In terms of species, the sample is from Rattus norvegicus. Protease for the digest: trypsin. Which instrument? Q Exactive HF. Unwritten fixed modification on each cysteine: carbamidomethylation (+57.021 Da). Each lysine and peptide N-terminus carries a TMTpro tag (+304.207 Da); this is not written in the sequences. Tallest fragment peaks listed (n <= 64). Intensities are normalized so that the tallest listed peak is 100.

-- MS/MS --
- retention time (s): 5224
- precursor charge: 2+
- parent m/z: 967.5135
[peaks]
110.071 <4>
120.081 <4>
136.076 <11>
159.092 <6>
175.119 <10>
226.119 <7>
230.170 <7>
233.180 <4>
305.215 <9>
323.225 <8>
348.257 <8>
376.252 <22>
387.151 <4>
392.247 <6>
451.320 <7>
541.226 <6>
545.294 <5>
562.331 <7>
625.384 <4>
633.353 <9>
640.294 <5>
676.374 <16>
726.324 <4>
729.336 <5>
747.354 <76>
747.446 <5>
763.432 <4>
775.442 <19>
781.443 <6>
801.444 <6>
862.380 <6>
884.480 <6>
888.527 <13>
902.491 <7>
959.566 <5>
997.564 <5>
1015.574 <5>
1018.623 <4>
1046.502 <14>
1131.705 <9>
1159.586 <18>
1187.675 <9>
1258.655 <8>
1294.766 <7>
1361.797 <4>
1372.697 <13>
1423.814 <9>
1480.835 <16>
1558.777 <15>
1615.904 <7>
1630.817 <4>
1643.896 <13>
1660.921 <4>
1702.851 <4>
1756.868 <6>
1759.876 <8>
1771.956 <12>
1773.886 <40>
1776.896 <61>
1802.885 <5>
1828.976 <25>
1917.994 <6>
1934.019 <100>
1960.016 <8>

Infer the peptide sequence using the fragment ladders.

The neutral mass calculated from the precursor m/z 967.5135 and charge 2+ is 1933.012 Da.

Stepping through the y ions from the C-terminus, beginning from water plus a proton (19.018):
y1 175.119: +156.101 = R
y? 747.354: +572.235 = a gap that this step does not resolve
y? 862.380: +115.026 = D
y? 1046.502: +184.122 = a gap that fits A + L/I (order open)
y? 1159.586: +113.084 = L/I
y? 1258.655: +99.069 = V
y? 1372.697: +114.042 = N
y? 1558.777: +186.080 = W
What remains between the final y ion and the whole peptide (MH+)? 375.24 = A with the terminal +304.21

Reading from the N-terminal end, the b series starts at a proton (1.007):
b1 376.252: +375.245 = A with the terminal +304.21
b2 562.331: +186.079 = W
b3 676.374: +114.043 = N
b4 775.442: +99.068 = V
b5 888.527: +113.085 = L/I
b6 959.566: +71.039 = A
b8 1187.675: +228.109 = a gap that fits D + L/I, or E + V, or M + P (order open)

From b 959.566, y 862.380 and the neutral mass: 113.08 = L/I

These steps get as far as AWNVLALD<gap 572.235>R, leaving the gaps open. Any L could be I.

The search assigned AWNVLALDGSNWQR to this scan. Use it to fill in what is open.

572.235 Da is GSNWQ, whose residues add up to 572.234.
Its calculated mass is 1933.013 Da, and the precursor gives 1933.012.

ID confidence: firm, 99%
Marked peaks: 1934.019 [precursor]; 747.354 [y6]; 376.252 [b1]; 775.442 [b4]; 1159.586 [y10]; 676.374 [b3]; 1558.777 [y13]; 1046.502 [y9]; 1372.697 [y12]; 888.527 [b5]; 175.119 [y1]; 1187.675 [b8]; 305.215 [tag ion]; 348.257 [a1]; 1258.655 [y11]; 562.331 [b2]; 862.380 [y7]; 159.092 [immonium W]; 747.446 [a4]; 959.566 [b6]; 729.336 [y6-H2O]